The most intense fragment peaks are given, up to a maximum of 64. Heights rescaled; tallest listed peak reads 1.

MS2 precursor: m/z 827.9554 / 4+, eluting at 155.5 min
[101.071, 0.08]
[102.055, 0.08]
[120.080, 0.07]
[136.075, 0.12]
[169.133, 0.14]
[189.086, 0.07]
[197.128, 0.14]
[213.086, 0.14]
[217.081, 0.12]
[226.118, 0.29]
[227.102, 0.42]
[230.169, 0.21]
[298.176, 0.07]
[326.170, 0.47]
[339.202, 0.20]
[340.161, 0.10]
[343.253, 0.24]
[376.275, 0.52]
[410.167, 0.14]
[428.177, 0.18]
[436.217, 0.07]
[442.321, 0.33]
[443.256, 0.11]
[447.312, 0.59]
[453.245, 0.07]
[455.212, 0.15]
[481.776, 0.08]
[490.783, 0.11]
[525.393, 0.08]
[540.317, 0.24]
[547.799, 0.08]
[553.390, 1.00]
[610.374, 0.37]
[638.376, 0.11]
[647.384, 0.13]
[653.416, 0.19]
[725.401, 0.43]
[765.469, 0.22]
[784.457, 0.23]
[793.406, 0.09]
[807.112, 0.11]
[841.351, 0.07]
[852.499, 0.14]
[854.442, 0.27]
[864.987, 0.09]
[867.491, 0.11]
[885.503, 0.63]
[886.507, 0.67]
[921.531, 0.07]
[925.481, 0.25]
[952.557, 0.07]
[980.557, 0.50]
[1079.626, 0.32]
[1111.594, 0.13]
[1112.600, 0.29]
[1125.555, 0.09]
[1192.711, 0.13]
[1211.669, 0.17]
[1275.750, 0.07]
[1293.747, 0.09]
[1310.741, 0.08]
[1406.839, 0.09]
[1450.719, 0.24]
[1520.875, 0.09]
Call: [+229.1629]-LPIPDSQVITINPQLPVEEAAEDYAK[+229.1629] 99%
Chemical formula: C144[13C]8H244N32[15N]2O47
Calculated monoisotopic mass: 3307.7957 Da
Precursor error: -1.0 ppm
Intensity explained: 62%
Bonds covered: 18 of 25
Protein: 6-phosphogluconolactonase (PGLS, A0ABI8AAT1)
Residues whose order the peaks leave open: P2-I3, P4-D5, P13-L15, P16-E18, E19-A20
Fragment ions:
[101.071, 0.08] <imm. Q>
[102.055, 0.08] <imm. E>
[120.080, 0.07] <?>
[136.075, 0.12] <imm. Y>
[169.133, 0.14] <internal PV-CO>
[189.086, 0.07] <?>
[197.128, 0.14] <internal PV>
[213.086, 0.14] <internal PD>
[217.081, 0.12] <?>
[226.118, 0.29] <internal PQ>
[227.102, 0.42] <?>
[230.169, 0.21] <whole tag>
[298.176, 0.07] <?>
[326.170, 0.47] <internal IPD>
[339.202, 0.20] <internal PQL>
[340.161, 0.10] <internal NPQ>
[343.253, 0.24] <b_1+>
[376.275, 0.52] <y_1+>
[410.167, 0.14] <?>
[428.177, 0.18] <internal PDSQ>
[436.217, 0.07] <?>
[442.321, 0.33] <?>
[443.256, 0.11] <?>
[447.312, 0.59] <y_2+>
[453.245, 0.07] <internal INPQ>
[455.212, 0.15] <internal PVEE>
[481.776, 0.08] <?>
[490.783, 0.11] <?>
[525.393, 0.08] <a_3+>
[540.317, 0.24] <?>
[547.799, 0.08] <?>
[553.390, 1.00] <b_3+>
[610.374, 0.37] <y_3+>
[638.376, 0.11] <?>
[647.384, 0.13] <?>
[653.416, 0.19] <?>
[725.401, 0.43] <y_4+>
[765.469, 0.22] <b_5+>
[784.457, 0.23] <?>
[793.406, 0.09] <?>
[807.112, 0.11] <?>
[841.351, 0.07] <?>
[852.499, 0.14] <b_6+>
[854.442, 0.27] <y_5+>
[864.987, 0.09] <?>
[867.491, 0.11] <?>
[885.503, 0.63] <?>
[886.507, 0.67] <?>
[921.531, 0.07] <?>
[925.481, 0.25] <y_6+>
[952.557, 0.07] <a_7+>
[980.557, 0.50] <b_7+>
[1079.626, 0.32] <b_8+>
[1111.594, 0.13] <?>
[1112.600, 0.29] <?>
[1125.555, 0.09] <y_8+>
[1192.711, 0.13] <b_9+>
[1211.669, 0.17] <?>
[1275.750, 0.07] <b_10-H2O+>
[1293.747, 0.09] <b_10+>
[1310.741, 0.08] <?>
[1406.839, 0.09] <b_11+>
[1450.719, 0.24] <y_11+>
[1520.875, 0.09] <b_12+>

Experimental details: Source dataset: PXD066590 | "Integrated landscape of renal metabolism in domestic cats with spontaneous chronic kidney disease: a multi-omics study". The sample originates from Felis catus. The sample: material: kidney cortex. Enzymatic digestion was performed using trypsin. Acquisition instrument: Orbitrap Fusion Lumos.